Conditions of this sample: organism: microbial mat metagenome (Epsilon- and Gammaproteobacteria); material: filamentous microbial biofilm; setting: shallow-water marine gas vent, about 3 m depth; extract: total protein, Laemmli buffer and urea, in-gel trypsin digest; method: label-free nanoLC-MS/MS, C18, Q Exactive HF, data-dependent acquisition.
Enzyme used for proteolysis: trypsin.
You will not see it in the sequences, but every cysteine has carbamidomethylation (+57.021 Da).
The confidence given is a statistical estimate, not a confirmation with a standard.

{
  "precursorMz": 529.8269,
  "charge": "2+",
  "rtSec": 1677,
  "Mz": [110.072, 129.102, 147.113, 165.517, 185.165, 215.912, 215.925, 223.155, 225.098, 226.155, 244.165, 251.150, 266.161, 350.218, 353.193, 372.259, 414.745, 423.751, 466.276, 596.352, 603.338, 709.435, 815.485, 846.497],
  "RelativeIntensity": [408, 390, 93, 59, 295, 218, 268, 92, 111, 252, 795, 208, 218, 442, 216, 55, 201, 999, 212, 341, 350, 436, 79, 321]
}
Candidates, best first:
1) VIHLSHKPK: 0.99
Error: -0.4 ppm; Explained intensity: 87%; Bonds covered: 6 of 8; Order not shown by the fragments: V1-I2, S5-H6
Peaks accounted for:
mz,ion
110.072,immonium H
129.102,y(1)-H2O
147.113,y(1)
185.165,a(2)
223.155,internal IH-CO
225.098,internal SH
226.155,y(2)-H2O
244.165,y(2)
251.150,internal IH
266.161,internal HK
350.218,b(3)
353.193,internal SHK
372.259,y(3)
414.745,y(7)-H2O^2
423.751,y(7)^2
466.276,internal LSHK
596.352,y(5)
709.435,y(6)
815.485,b(7)
846.497,y(7)